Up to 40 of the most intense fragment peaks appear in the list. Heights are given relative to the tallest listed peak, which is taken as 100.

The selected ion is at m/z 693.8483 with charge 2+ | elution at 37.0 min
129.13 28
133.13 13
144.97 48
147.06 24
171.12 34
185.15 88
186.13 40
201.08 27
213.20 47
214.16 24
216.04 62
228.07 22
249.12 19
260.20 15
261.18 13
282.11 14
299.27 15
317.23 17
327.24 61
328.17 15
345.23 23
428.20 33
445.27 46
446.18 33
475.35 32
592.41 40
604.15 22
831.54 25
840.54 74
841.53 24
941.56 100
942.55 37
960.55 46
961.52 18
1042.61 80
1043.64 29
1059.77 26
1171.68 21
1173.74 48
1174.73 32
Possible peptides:
1) SGAETTFTFGQLK, 99%
Modified residues: none
Elemental formula: C62H95N15O21
Monoisotopic mass: 1385.6827 Da
Precursor mass error: -0.5 ppm
Matched intensity: 51%
Bonds covered: 9 of 12
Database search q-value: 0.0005
Protein match: AMP-dependent synthetase and ligase (Ccel_0494, B8I6I4)
Species: Ruminiclostridium cellulolyticum
Peak labels: y1 = 147.06 | y2 = 260.20 | y4 = 445.27 | y5 = 592.41 | y7 = 840.54 | y8 = 941.56 | y9 = 1042.61 | y10 = 1171.68 | b2 = 144.97 | b3 = 216.04 | b4 = 345.23 | y1-H2O = 129.13 | b4-H2O = 327.24 | b5-H2O = 428.20 | a4 = 317.23 | y7 M+1 = 841.53 | y9 M+1 = 1043.64

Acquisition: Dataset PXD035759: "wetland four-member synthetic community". Conditions of this sample: organism: Ruminiclostridium cellulolyticum + Desulfovibrio vulgaris + Methanospirillum hungatei + Methanosaeta concilii; strain: H10 + Hildenborough + JF-1 + GP6; material: cells (quad-culture cell pellet); medium: modified VM medium with 10 g/L cellulose. Proteins were proteolysed with trypsin. The fragmentation method was HCD, and the measurements were made on LTQ Orbitrap Elite. Fragment tolerance: 0.5 m/z.